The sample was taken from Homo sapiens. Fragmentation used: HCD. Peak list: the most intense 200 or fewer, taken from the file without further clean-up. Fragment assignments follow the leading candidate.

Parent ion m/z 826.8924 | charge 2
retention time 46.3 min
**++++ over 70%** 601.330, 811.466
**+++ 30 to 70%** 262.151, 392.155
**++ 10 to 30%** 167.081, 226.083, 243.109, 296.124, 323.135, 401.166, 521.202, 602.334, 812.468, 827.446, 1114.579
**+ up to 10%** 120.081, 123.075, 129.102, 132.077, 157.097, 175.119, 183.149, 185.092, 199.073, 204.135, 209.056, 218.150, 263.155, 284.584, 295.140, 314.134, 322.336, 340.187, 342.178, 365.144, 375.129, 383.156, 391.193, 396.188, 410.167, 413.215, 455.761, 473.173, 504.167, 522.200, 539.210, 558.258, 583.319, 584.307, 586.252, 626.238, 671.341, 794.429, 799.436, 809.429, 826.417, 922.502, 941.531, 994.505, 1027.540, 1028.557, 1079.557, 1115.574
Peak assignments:
  175.119 y1
  262.151 y2
  391.193 y3
  601.330 y5
  811.466 y7
  1027.540 y9
  1114.579 y10
  226.083 b2
  323.135 b3
  410.167 b4
  539.210 b5
  626.238 b6
  583.319 y5-H2O
  584.307 y5-NH3
  922.502 y8-H2O
  209.056 b2-NH3
  392.155 b4-H2O
  521.202 b5-H2O
  295.140 a3
  157.097 PS-CO internal
  167.081 PS-H2O internal
  185.092 PS internal
  296.124 PSE-H2O internal
  314.134 PSE internal
  340.187 EPI internal
  401.166 PSES internal
  263.155 y2 iso1
  602.334 y5 iso1
  812.468 y7 iso1
  1115.574 y10 iso1
ID: (pyro)-QNPSESSEPIPLESR
Certainty: 99%
Also possible: n/a
Modifications: cyclisation to pyroglutamate on the N-terminus | Chemical formula: C69H109N19O28 | Monoisotopic mass: 1651.7689 Da | Precursor mass error: +0.8 ppm | Intensity explained: 76% | Bond coverage: 10 of 14 | Source protein: Alpha-S1-casein (CSN1S1, P47710) | Taxon: Homo sapiens